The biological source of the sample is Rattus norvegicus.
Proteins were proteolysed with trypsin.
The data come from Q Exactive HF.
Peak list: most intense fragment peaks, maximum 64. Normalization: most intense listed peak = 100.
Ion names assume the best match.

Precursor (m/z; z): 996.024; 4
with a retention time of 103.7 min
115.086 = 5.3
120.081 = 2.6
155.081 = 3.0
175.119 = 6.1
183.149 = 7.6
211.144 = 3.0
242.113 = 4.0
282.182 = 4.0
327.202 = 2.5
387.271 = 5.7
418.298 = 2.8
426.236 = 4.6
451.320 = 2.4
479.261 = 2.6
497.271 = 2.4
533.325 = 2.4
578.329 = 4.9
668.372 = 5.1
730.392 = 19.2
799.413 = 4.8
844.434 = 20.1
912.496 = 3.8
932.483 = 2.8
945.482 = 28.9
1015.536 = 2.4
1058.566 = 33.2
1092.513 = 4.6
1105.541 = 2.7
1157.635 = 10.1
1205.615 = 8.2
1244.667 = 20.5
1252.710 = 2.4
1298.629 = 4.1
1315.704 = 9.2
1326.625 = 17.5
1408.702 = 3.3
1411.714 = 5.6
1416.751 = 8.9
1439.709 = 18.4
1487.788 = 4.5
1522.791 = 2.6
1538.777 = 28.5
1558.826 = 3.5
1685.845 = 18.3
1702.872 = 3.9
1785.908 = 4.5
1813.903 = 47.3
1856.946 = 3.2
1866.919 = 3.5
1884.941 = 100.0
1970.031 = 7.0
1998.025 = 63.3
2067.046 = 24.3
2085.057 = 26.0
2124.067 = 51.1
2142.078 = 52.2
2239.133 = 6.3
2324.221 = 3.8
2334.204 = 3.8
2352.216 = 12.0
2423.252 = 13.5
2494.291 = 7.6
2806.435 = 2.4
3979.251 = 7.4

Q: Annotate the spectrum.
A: y1 at 175.119, y3 at 387.271, y6 at 730.392, y7 at 844.434, y8 at 945.482, y9 at 1058.566, y10 at 1157.635, y11 at 1244.667, y12 at 1315.704, y13 at 1416.751, y14 at 1487.788, y15 at 1558.826, b1 at 418.298, b2 at 578.329, b5 at 932.483, b6 at 1092.513, b8 at 1326.625, b9 at 1439.709, b10 at 1538.777, b11 at 1685.845, b12 at 1813.903, b13 at 1884.941, b14 at 1998.025, b15 at 2085.057, b16 at 2142.078, b17 at 2239.133, b18 at 2352.216, b19 at 2423.252, b20 at 2494.291, b13-H2O at 1866.919, b15-H2O at 2067.046, b16-H2O at 2124.067, b18-H2O at 2334.204, b24-H2O at 2806.435, a8 at 1298.629, a9 at 1411.714, a12 at 1785.908, a13 at 1856.946, a14 at 1970.031, a18 at 2324.221, internal GP at 155.081, internal PL-CO at 183.149, internal PL at 211.144, internal SGP at 242.113, internal PLA at 282.182, internal LAAA at 327.202, internal LTNP at 426.236, imm(F) at 120.081

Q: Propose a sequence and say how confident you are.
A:
#1 [TMTpro]-LC[Carbamidomethyl]PQEC[Carbamidomethyl]PHIVFQAISGPLAAATASVLTNPMDVIR (confidence 99%)
Apparently also in the isolation window: [TMTpro]-VEPGSTC[Carbamidomethyl]AVFGLGGVGLAVIMGC[Carbamidomethyl]K[TMTpro], charge 3, m/z 996.54; its peaks: y1 at 451.320, b2 at 533.325, y3 at 668.372, y4 at 799.413, y5 at 912.496, b9 at 1205.615, y9 at 1252.710, b12 at 1522.791